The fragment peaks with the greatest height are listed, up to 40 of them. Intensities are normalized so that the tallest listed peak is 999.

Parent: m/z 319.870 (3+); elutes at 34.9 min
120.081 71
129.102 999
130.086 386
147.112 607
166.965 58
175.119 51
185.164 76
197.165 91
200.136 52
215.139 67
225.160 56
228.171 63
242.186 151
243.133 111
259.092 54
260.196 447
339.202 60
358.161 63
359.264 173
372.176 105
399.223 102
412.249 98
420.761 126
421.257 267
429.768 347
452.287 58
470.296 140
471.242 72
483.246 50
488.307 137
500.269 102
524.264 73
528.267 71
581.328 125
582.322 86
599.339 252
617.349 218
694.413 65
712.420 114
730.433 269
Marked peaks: {"147.112": "y1", "260.196": "y2", "359.264": "y3", "488.307": "y4", "617.349": "y5", "730.433": "y6", "429.768": "y7^2", "228.171": "b2", "470.296": "b4", "599.339": "b5", "129.102": "y1-H2O", "130.086": "y1-NH3", "242.186": "y2-H2O", "712.420": "y6-H2O", "420.761": "y7-H2O^2", "421.257": "y7-NH3^2", "452.287": "b4-H2O", "581.328": "b5-H2O", "215.139": "internal-LE-CO", "243.133": "internal-LE", "259.092": "internal-EQ[+0.9840]", "358.161": "internal-EQ[+0.9840]V", "372.176": "internal-LEQ[+0.9840]", "471.242": "internal-LEQ[+0.9840]V", "500.269": "internal-KLEQ[+0.9840]"}
Top hit: VKLEQ[+0.9840]VLK
Confidence: confident
PTMs: deamidation on Q5; Molecular formula: C44H80N10O13; Protein match: Tetratricopeptide repeat protein 7A (TTC7A, Q9ULT0); Location: 607-614; Taxon: Homo sapiens; Order taken from the database: none

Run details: Origin (species): Homo sapiens. The digest was prepared with trypsin. Fragmented using HCD.